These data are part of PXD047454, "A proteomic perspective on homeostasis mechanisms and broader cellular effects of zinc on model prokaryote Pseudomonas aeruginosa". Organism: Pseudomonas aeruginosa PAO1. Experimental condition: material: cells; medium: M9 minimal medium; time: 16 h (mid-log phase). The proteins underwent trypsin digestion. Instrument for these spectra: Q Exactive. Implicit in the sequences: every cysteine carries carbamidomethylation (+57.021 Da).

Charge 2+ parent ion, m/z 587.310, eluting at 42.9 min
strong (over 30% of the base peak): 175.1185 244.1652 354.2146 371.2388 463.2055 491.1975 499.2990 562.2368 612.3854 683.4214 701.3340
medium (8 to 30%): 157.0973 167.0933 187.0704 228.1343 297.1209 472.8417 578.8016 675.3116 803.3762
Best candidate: [Gln->pyro-Glu]-QGQGHALQPVR
Confidence: 99%
Mods: cyclisation to pyroglutamate on the N-terminus | Monoisotopic mass: 1172.6051 Da | Bond coverage: 6 of 10 | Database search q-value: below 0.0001 | Protein match: Long-chain-fatty-acid--CoA ligase (fadD2, Q9HYU3) | Location: 193-203 | Protein's organism: Pseudomonas aeruginosa | Neutral mass: 1172.605 Da | Order taken from the database: Q1-Q3, G4-H5, P9-V10
Explained peaks: 175.1185 y1 | 371.2388 y3 | 499.2990 y4 | 612.3854 y5 | 683.4214 y6 | 297.1209 b3 | 491.1975 b5 | 562.2368 b6 | 675.3116 b7 | 803.3762 b8 | 354.2146 y3-NH3 | 463.2055 a5 | 578.8016 prec-NH3++